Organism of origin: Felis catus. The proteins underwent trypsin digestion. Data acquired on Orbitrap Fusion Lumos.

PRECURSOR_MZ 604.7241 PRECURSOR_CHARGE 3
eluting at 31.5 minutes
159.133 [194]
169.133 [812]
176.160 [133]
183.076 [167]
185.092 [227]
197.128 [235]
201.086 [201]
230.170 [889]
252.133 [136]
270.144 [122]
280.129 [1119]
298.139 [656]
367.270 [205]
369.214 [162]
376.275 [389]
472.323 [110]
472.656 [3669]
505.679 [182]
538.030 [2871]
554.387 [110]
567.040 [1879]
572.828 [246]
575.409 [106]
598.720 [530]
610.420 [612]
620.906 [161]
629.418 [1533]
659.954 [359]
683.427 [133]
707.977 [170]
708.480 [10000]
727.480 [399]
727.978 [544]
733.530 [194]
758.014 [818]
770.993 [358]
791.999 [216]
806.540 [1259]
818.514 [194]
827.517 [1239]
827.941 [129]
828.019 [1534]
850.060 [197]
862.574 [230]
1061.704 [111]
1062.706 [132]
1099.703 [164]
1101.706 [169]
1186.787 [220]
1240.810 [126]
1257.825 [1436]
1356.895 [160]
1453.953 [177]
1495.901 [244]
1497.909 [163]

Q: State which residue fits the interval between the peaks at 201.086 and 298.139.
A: Peak-to-peak difference 97.053; matches proline (P), residue mass 97.053.

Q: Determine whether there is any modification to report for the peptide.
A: Affirmative: acetylation on the N-terminus, a TMT 6/10/11-plex tag on K7, a TMT 6/10/11-plex tag on K9 and a TMT 6/10/11-plex tag on K10.

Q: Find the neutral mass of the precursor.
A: 1811.150 Da, obtained as 3 × (m/z − 1.00728).

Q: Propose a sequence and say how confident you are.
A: [Acetyl]-ASPVPVK[TMT6plex]EK[TMT6plex]K[TMT6plex]
Assignment confidence: 0.99

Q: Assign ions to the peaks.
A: 376.275 y1 +K[TMT6plex]; 733.530 y2 +K[TMT6plex]; 367.270 y2++; 862.574 y3 +E; 610.420 y4++ +K[TMT6plex]; 659.954 y5++ +V; 708.480 y6++ +P; 758.014 y7++ +V; 505.679 y7+++; 806.540 y8++ +P; 538.030 y8+++; 850.060 y9++ +S; 567.040 y9+++; 201.086 b2 +[Acetyl]-AS; 298.139 b3 +P; 183.076 b2-H2O; 280.129 b3-H2O; 270.144 a3; 598.720 p-H2O+++; 169.133 internal-PV-CO; 185.092 internal-SP; 197.128 internal-PV; 554.387 internal-PVK[TMT6plex]; 683.427 internal-PVK[TMT6plex]E; 230.170 whole tag